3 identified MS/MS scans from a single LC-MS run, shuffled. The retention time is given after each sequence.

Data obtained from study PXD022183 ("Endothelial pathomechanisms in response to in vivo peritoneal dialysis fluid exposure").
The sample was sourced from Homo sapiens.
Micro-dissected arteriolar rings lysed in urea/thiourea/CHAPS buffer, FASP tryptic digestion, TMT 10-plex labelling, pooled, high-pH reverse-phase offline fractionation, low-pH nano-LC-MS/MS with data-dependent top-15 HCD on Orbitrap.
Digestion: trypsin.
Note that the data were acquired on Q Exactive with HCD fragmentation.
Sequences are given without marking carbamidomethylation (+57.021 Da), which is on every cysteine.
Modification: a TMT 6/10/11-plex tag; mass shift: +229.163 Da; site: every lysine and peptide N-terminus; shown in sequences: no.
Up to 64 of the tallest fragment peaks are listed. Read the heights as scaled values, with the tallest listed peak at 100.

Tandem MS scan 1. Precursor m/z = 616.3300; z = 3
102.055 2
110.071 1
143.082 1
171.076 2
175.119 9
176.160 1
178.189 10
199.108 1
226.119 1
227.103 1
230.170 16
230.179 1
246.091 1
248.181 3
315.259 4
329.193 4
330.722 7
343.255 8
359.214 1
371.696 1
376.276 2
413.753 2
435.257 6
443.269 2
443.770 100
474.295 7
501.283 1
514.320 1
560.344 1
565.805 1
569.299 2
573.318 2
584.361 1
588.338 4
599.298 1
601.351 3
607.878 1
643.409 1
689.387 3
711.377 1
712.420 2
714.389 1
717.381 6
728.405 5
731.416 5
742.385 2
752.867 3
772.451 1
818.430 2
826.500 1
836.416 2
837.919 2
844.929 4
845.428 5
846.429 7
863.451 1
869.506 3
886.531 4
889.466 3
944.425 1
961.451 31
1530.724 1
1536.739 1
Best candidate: IMNEEDPEKQR 99%
Fragment ions:
102.055 2 imm. E
110.071 1 ?
143.082 1 ?
171.076 2 ?
175.119 9 y_1
176.160 1 ?
178.189 10 ?
199.108 1 int(PE-CO)
226.119 1 ?
227.103 1 int(PE)
230.170 16 cleaved tag
230.179 1 ?
246.091 1 int(MN)
248.181 3 ?
315.259 4 a_1
329.193 4 ?
330.722 7 y_3²⁺
343.255 8 b_1
359.214 1 ?
371.696 1 ?
376.276 2 ?
413.753 2 ?
435.257 6 y_5-NH3²⁺
443.269 2 ?
443.770 100 y_5²⁺
474.295 7 b_2
501.283 1 y_6²⁺
514.320 1 ?
560.344 1 a_3
565.805 1 y_7²⁺
569.299 2 ?
573.318 2 ?
584.361 1 int(PEK)
588.338 4 b_3
599.298 1 ?
601.351 3 ?
607.878 1 ?
643.409 1 y_3-NH3
689.387 3 a_4
711.377 1 ?
712.420 2 int(PEKQ)
714.389 1 ?
717.381 6 b_4
728.405 5 ?
731.416 5 ?
742.385 2 ?
752.867 3 y_10²⁺
772.451 1 y_4-NH3
818.430 2 a_5
826.500 1 ?
836.416 2 ?
837.919 2 ?
844.929 4 ?
845.428 5 ?
846.429 7 b_5
863.451 1 ?
869.506 3 y_5-NH3
886.531 4 y_5
889.466 3 ?
944.425 1 b_6-NH3
961.451 31 b_6
1530.724 1 ?
1536.739 1 ?
RT (min): 48.8

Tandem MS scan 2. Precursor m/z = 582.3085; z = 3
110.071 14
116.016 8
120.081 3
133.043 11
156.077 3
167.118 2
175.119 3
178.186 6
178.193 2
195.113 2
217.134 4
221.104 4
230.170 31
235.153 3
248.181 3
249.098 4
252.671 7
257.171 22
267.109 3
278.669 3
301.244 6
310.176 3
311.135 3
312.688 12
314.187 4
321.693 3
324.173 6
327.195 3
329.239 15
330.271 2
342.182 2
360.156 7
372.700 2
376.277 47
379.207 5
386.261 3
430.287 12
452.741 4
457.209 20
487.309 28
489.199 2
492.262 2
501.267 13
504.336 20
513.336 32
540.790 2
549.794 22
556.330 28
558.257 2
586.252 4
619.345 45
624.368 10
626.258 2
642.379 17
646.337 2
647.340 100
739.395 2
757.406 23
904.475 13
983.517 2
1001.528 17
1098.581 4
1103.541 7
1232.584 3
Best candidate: VTGCPPFDEHK 99%
Fragment ions:
110.071 14 imm. H
116.016 8 ?
120.081 3 imm. F
133.043 11 imm. C(cam)
156.077 3 ?
167.118 2 int(PP-CO)
175.119 3 ?
178.186 6 ?
178.193 2 ?
195.113 2 int(PP)
217.134 4 ?
221.104 4 ?
230.170 31 cleaved tag
235.153 3 ?
248.181 3 ?
249.098 4 int(EH-H2O)
252.671 7 ?
257.171 22 y_2²⁺
267.109 3 int(EH)
278.669 3 ?
301.244 6 a_1
310.176 3 ?
311.135 3 ?
312.688 12 y_3-H2O²⁺
314.187 4 ?
321.693 3 y_3²⁺
324.173 6 ?
327.195 3 ?
329.239 15 b_1
330.271 2 ?
342.182 2 int(PPF)
360.156 7 int(PFD)
372.700 2 ?
376.277 47 y_1
379.207 5 y_4²⁺
386.261 3 ?
430.287 12 b_2
452.741 4 y_5²⁺
457.209 20 int(PPFD)
487.309 28 b_3
489.199 2 int(PFDE)
492.262 2 y_6-H2O²⁺
501.267 13 y_6²⁺
504.336 20 ?
513.336 32 y_2
540.790 2 y_7-H2O²⁺
549.794 22 y_7²⁺
556.330 28 ?
558.257 2 ?
586.252 4 int(PPFDE)
619.345 45 a_4
624.368 10 y_3-H2O
626.258 2 int(PFDEH)
642.379 17 y_3
646.337 2 ?
647.340 100 b_4
739.395 2 y_4-H2O
757.406 23 y_4
904.475 13 y_5
983.517 2 y_6-H2O
1001.528 17 y_6
1098.581 4 y_7
1103.541 7 b_8
1232.584 3 b_9
RT (min): 57.4

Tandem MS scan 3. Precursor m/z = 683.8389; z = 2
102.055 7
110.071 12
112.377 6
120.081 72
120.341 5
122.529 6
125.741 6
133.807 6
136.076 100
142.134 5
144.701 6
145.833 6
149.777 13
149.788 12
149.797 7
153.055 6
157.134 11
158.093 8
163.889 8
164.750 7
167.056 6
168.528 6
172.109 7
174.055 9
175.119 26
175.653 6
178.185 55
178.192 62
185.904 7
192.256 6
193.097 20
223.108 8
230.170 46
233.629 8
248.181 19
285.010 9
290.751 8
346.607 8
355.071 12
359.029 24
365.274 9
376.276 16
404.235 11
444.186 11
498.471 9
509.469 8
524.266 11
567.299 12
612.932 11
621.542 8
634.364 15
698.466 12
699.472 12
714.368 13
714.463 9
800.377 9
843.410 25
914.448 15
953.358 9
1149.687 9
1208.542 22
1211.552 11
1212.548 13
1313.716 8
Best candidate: SSYFEAMFR 98%
Fragment ions:
102.055 7 imm. E
110.071 12 ?
112.377 6 ?
120.081 72 imm. F
120.341 5 ?
122.529 6 ?
125.741 6 ?
133.807 6 ?
136.076 100 imm. Y
142.134 5 ?
144.701 6 ?
145.833 6 ?
149.777 13 ?
149.788 12 ?
149.797 7 ?
153.055 6 ?
157.134 11 ?
158.093 8 y_1-NH3
163.889 8 ?
164.750 7 ?
167.056 6 ?
168.528 6 ?
172.109 7 ?
174.055 9 ?
175.119 26 y_1
175.653 6 ?
178.185 55 ?
178.192 62 ?
185.904 7 ?
192.256 6 ?
193.097 20 ?
223.108 8 ?
230.170 46 cleaved tag
233.629 8 ?
248.181 19 ?
285.010 9 ?
290.751 8 ?
346.607 8 ?
355.071 12 ?
359.029 24 ?
365.274 9 ?
376.276 16 ?
404.235 11 b_2
444.186 11 ?
498.471 9 ?
509.469 8 ?
524.266 11 y_4
567.299 12 b_3
612.932 11 ?
621.542 8 ?
634.364 15 ?
698.466 12 ?
699.472 12 ?
714.368 13 b_4
714.463 9 ?
800.377 9 y_6
843.410 25 b_5
914.448 15 b_6
953.358 9 ?
1149.687 9 ?
1208.542 22 ?
1211.552 11 ?
1212.548 13 ?
1313.716 8 ?
RT (min): 96.2